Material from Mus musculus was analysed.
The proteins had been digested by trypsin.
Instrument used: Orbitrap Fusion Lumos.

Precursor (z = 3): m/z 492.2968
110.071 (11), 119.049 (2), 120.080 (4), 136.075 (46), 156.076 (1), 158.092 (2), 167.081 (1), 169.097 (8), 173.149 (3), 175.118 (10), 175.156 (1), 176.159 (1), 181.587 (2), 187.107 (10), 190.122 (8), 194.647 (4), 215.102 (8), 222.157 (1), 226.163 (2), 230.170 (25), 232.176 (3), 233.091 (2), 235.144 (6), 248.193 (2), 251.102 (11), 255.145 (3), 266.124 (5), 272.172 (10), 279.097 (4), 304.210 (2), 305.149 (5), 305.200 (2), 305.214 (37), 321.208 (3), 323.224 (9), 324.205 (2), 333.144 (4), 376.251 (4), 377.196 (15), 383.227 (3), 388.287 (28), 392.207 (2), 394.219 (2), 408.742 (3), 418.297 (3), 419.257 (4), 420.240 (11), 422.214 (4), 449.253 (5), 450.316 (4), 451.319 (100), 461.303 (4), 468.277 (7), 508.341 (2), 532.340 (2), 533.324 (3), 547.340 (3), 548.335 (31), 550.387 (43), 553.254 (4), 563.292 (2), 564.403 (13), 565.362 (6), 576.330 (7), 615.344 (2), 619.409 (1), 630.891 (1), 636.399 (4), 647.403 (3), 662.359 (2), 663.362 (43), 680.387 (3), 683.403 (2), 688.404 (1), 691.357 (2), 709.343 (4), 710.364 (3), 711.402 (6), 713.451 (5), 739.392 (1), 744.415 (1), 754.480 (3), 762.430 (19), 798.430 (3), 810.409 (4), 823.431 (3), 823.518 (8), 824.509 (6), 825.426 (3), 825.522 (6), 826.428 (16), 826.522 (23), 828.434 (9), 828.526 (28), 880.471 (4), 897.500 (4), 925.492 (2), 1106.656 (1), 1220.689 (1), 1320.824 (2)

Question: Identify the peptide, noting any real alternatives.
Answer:
* VDK[TMTpro]DYVK[TMTpro], very strong

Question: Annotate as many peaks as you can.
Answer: {"136.08": "imm Y", "187.11": "a2", "215.10": "b2", "226.16": "y1++", "305.21": "intact tag", "324.21": "b3++", "451.32": "y1", "550.39": "y2", "619.41": "a3", "630.89": "y5++", "647.40": "b3", "663.36": "int DK[TMTpro]D", "688.40": "y6++", "711.40": "int K[TMTpro]DY", "713.45": "y3", "744.42": "b4-H2O", "762.43": "b4", "826.43": "int DK[TMTpro]DY", "897.50": "a5", "925.49": "b5"}

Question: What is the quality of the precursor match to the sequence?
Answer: Error in ppm: -0.2 (calculated m/z 492.2969).

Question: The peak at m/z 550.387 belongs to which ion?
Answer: The ion y2 accounts for m/z 550.387: the last 2 residues (VK), charge 1+.